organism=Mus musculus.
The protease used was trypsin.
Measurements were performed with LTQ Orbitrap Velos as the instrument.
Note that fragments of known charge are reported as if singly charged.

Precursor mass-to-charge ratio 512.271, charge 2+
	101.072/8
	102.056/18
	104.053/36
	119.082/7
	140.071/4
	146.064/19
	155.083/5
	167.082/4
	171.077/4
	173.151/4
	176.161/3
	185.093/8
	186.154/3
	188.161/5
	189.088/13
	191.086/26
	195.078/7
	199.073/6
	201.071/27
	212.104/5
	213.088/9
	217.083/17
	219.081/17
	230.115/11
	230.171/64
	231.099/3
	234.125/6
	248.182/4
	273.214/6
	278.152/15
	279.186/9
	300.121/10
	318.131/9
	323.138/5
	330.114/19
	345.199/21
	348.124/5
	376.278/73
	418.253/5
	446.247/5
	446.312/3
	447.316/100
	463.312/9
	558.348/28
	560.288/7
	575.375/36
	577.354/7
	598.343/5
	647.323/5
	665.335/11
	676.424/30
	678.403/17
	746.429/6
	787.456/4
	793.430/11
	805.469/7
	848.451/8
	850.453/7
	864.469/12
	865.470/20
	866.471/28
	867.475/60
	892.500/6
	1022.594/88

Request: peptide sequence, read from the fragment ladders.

The precursor m/z of 512.271 at charge 2+ translates to a neutral mass of 1022.527 Da.

y ladder (C-terminus first), start = water + proton (19.018):
y1 376.278: +357.260 = K(+229.16)
y2 447.316: +71.038 = A
y3 575.375: +128.059 = Q
y4 676.424: +101.049 = T
y5 805.469: +129.045 = E
y6 892.500: +87.031 = S
From the last y ion up to MH+: 131.03 = M

The b series goes from the N-terminus, and its starting value is a proton (1.007):
b2 219.081: +218.074 = possibly A + M(+15.99), or M + S
b3 348.124: +129.043 = E

The matching sequence is MSETQAK(tmt), which has a calculated mass of 1022.527 Da.

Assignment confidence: very high, 99%
Annotated peaks: 101.072: Q immonium; 102.056: E immonium; 104.053: M immonium; 191.086: a2; 201.071: b2-H2O; 219.081: b2; 230.171: whole tag; 300.121: internal SET-H2O; 318.131: internal SET; 330.114: b3-H2O; 348.124: b3; 376.278: y1; 447.316: y2; 558.348: y3-NH3; 575.375: y3; 676.424: y4; 787.456: y5-H2O; 805.469: y5; 892.500: y6